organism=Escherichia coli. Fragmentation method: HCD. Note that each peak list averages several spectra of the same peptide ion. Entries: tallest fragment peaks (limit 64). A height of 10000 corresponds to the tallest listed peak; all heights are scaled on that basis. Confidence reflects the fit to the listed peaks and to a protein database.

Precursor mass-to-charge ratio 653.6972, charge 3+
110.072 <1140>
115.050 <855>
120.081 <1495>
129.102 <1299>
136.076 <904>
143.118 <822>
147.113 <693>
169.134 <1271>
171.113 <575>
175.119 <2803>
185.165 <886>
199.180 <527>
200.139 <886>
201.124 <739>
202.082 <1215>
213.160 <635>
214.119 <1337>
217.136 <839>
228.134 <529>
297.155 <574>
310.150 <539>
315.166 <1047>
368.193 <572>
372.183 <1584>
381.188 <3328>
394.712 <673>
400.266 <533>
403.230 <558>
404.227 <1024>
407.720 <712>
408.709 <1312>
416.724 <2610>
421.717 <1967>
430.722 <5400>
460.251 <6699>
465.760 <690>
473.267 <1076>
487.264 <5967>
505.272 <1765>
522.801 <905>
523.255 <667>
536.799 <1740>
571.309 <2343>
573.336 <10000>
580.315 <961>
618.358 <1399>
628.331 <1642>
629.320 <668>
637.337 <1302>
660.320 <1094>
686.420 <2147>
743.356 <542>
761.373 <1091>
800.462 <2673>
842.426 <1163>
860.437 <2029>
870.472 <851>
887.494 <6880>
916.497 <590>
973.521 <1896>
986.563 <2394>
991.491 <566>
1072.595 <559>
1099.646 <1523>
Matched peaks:
175.12  y1 +R
403.23  y3 +VE
460.25  y4 +G
573.34  y5 +I
686.42  y6 +I
800.46  y7 +N
887.49  y8 +S
986.56  y9 +V
1099.65  y10 +L
115.05  b1 +(carb)-A
214.12  b2 +V
315.17  b3 +T
660.32  b6 +AHH
761.37  b7 +T
381.19  b7^2
860.44  b8 +V
430.72  b8^2
973.52  b9 +L
487.26  b9^2
1072.60  b10 +V
536.80  b10^2
580.32  b11^2 +S
637.34  b12^2 +N
870.47  y8-NH3
297.16  b3-H2O
368.19  b4-H2O
743.36  b7-H2O
372.18  b7-H2O^2
842.43  b8-H2O
421.72  b8-H2O^2
571.31  b11-H2O^2
628.33  b12-H2O^2
143.12  int IG-CO
171.11  int IG
185.17  int VL-CO
200.14  int NI-CO
201.12  int VT
202.08  int SN
213.16  int VL
228.13  int NI
310.15  int TAH
110.07  imm H
Likeliest peptide: (carb)-AVTAHHTVLVSNIIGVER [0.99]
Mods: carbamylation on the N-terminus; Monoisotopic mass: 1958.0698 Da; Intensity explained: 79%; Bond coverage: 14 of 17; Taxon: Escherichia coli; Residues the ladder does not order: A4-H6, V16-E17